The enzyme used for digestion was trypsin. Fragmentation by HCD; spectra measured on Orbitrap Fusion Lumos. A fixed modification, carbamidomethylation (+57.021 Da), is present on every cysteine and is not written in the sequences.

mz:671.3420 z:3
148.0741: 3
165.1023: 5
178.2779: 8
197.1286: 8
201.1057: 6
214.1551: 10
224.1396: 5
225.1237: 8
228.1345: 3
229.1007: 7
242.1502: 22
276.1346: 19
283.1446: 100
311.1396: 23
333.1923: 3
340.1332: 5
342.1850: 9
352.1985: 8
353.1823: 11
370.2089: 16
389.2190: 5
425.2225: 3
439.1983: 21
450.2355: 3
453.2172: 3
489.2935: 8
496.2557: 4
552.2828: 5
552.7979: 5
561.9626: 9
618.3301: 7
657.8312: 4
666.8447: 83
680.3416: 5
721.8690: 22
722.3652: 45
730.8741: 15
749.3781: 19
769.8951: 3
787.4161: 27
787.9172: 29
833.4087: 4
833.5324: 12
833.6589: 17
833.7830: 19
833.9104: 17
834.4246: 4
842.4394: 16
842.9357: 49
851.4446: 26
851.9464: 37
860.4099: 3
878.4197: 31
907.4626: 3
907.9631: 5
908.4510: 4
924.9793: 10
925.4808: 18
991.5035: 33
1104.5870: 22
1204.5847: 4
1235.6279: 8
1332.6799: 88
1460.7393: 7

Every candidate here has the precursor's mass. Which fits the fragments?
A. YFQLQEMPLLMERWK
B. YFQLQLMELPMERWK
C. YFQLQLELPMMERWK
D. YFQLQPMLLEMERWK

Option D. Matching b and y ions: 15 for A, 15 for B, 15 for C and 21 for D.

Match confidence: 99%
Annotation:
a2	283.1446
y10	1332.6799
y10^2	666.8447
y13-NH3^2	842.9357
y11-NH3^2	722.3652
y13^2 13C	851.9464
y7	991.5035
y6	878.4197
y12^2 13C	787.9172
y12^2	787.4161
y13^2	851.4446
b2	311.1396
y11-H2O^2	721.8690
internal-QL	242.1502
y8	1104.5870
b3	439.1983
internal-FQ	276.1346
y5	749.3781
y14^2 13C	925.4808
internal-QLQ	370.2089
y13-H2O^2	842.4394
y11^2	730.8741
internal-QL-CO	214.1551
y14^2	924.9793
internal-PML	342.1850
y9	1235.6279
y3	489.2935
y11	1460.7393
y4	618.3301
internal-PM	229.1007
internal-PM-CO	201.1057
b5	680.3416
b4	552.2828
internal-FQL	389.2190
y8^2	552.7979
y7^2	496.2557
y2	333.1923
y6-H2O	860.4099